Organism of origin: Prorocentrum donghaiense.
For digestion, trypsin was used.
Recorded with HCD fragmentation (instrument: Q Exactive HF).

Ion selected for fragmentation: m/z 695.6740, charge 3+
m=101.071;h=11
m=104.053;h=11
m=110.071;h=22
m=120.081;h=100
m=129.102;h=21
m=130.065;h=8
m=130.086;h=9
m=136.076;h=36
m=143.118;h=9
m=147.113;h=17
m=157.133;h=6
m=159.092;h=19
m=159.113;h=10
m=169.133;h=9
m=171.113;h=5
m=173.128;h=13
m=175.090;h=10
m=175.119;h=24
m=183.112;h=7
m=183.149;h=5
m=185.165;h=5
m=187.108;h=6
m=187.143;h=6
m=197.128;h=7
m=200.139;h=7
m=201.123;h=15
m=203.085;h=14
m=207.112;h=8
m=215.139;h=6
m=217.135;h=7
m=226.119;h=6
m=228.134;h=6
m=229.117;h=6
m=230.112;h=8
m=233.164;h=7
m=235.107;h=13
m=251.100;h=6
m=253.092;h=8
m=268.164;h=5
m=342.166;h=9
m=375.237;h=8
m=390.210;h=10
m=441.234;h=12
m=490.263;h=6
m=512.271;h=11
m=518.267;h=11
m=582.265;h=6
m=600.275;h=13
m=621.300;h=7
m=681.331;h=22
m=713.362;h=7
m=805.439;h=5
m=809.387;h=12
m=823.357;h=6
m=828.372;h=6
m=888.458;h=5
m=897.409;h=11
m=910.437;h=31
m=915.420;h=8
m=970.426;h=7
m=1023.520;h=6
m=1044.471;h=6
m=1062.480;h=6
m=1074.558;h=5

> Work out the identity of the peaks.
y1 +R (175.12), y4 +SGA (390.21), y5 +Q (518.27), y6 +Y (681.33), y7 +Q (809.39), y8 +T (910.44), y9 +I (1023.52), y9++ (512.27), b2 +HD (253.09), b5 +VTF (600.28), b6 +I (713.36), b8 +DS (915.42), b9 +F (1062.48), b5-H2O (582.27), b8-H2O (897.41), b9-H2O (1044.47), int(VT-CO) (173.13), int(VT-H2O) (183.11), int(IT-CO) (187.14), int(IT-H2O) (197.13), int(VT) (201.12), int(SF-CO) (207.11), int(IT) (215.14), int(ID) (229.12), int(TQ) (230.11), int(SF) (235.11), int(FITQ) (490.26), immonium Q (101.07), immonium H (110.07), immonium F (120.08), immonium Y (136.08)

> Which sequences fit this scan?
{"HDVTFIDSFITQYQSGAR": 0.99}

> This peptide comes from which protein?
Protein arginine methyltransferase NDUFAF7 (PCOR1329_LOCUS60800, A0ABN9VTM7, Prorocentrum cordatum), residues 84 to 101.

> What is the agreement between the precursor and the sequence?
The calculated m/z comes out at 695.6727, for an error of +1.8 ppm.

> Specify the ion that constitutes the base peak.
m/z 120.081 corresponds to immonium F, i.e. the immonium ion of phenylalanine.

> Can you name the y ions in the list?
y1, y4, y5, y6, y7, y8 and y9.